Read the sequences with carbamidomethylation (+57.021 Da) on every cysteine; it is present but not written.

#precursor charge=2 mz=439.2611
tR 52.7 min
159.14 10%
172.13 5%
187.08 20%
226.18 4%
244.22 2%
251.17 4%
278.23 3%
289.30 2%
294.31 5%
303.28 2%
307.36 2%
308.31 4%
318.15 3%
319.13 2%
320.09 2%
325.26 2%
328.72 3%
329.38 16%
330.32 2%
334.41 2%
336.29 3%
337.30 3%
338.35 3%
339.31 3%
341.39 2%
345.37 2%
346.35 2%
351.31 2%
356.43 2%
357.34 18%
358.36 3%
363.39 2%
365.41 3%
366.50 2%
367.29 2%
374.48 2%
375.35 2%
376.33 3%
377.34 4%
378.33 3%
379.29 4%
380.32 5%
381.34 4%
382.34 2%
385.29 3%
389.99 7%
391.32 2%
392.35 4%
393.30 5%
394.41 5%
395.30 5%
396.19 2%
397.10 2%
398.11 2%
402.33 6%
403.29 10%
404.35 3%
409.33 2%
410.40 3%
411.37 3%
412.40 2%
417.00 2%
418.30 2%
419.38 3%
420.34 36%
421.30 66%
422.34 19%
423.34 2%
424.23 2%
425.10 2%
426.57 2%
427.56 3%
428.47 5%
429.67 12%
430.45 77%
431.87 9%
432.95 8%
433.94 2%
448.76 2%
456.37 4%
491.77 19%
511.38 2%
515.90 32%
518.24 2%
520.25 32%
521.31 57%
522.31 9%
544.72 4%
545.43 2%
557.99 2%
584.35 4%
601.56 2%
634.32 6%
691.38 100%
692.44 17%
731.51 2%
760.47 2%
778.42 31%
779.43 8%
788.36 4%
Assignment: VSGIVQFK
Match confidence: 0.99
Alternatives: nothing close
PTMs: none
Chemical formula: C41H68N10O11
Theoretical neutral mass: 876.5069 Da
Error: +0.8 ppm
Explained intensity: 43%
Backbone bonds with an ion: 5 of 7
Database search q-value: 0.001
Protein's organism: Borreliella burgdorferi
Annotation:
y4: 521.31
y5: 634.32
y6: 691.38
y7: 778.42
b2: 187.08
b4: 357.34
b6: 584.35
b3-H2O: 226.18
a2: 159.14
precursor-H2O++: 430.45
b4 isotope: 358.36
y4 isotope: 522.31
y6 isotope: 692.44
y7 isotope: 779.43

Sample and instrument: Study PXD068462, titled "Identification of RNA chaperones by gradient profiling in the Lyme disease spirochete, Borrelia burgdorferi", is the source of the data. Sample organism: Borreliella burgdorferi. Sample conditions: run type: fraction series; strain: B31-5A4; material: cell lysate; medium: BSK-II medium; extract: glycerol gradient 10-40% fraction; fraction: fraction 7. Protein digestion was performed with trypsin. Instrument used: LTQ Orbitrap Velos. Fragmentation used: CID. Fragment tolerance: 0.5 m/z.